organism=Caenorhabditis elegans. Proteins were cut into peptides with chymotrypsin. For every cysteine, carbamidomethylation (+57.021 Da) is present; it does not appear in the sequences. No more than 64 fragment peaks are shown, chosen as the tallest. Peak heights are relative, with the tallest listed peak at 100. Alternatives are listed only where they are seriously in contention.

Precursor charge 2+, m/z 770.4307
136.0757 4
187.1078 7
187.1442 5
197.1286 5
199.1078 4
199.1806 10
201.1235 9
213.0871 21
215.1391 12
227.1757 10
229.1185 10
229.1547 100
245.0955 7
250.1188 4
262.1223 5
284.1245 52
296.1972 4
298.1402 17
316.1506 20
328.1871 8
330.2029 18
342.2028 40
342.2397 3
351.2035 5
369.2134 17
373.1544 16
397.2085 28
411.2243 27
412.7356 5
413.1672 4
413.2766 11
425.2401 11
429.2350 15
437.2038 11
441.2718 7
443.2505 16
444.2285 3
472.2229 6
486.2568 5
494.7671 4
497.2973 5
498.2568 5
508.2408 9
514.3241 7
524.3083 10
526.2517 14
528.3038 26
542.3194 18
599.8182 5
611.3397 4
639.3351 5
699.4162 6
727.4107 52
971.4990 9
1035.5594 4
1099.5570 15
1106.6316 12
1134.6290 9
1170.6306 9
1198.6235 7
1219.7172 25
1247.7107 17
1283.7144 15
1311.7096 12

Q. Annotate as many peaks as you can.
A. y2 = 229.1547, y3 = 342.2397, b2 = 215.1391, b6 = 727.4107, b7 2+ = 412.7356, b8 = 971.4990, b8 2+ = 486.2568, b9 = 1099.5570, b10 = 1198.6235, b10 2+ = 599.8182, b11 = 1311.7096, b2-H2O = 197.1286, b9-CH4SO = 1035.5594, b10-CH4SO = 1134.6290, b11-CH4SO = 1247.7107, a2 = 187.1442, a6 = 699.4162, a10 = 1170.6306, a11 = 1283.7144, int. QPM[+15.9949] = 373.1544, int. PM[+15.9949]QV = 472.2229

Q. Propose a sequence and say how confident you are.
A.
1. TLRDLQPM[+15.9949]QVLPL [0.99]

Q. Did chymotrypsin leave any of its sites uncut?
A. After L2 and L5; 2 in total.